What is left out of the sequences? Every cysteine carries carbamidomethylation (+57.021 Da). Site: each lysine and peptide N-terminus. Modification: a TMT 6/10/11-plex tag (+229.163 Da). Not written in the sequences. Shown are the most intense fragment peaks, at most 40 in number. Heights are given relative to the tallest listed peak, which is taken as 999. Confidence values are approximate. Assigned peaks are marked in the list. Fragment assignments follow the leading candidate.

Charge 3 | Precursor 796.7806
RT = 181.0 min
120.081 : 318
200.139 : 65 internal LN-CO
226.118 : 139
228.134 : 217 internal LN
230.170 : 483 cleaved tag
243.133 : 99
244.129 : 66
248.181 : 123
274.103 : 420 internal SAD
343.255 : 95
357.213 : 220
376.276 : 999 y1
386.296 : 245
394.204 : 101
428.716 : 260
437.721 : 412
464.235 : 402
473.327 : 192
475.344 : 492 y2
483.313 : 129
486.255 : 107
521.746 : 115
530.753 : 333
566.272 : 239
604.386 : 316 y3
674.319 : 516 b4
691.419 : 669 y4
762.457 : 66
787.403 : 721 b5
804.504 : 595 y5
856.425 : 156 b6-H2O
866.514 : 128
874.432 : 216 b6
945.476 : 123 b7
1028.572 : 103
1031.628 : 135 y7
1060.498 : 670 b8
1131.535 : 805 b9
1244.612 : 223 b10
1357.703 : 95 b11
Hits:
1. AEEDLSADALLNILSEVK (prob. 99%)
Modifications: only the fixed ones
Elemental formula: C99[13C]8H180N22[15N]2O36
Calculated monoisotopic mass: 2387.3201 Da
Share of listed intensity explained: 67%
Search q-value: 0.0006
Protein: Ubiquitin-like modifier-activating enzyme 6 (UBA6, A0AVT1)

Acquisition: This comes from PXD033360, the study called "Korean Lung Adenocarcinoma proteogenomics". In terms of species, the sample is from Homo sapiens. The sample: material: lung tissue; clinical group: never-smoker lung adenocarcinoma without EGFR or ALK alteration; extract: tryptic peptides, high-pH reversed-phase fraction, global proteome; fraction: 14. Digestion enzyme: trypsin. Instrument: Q Exactive; fragmentation: HCD.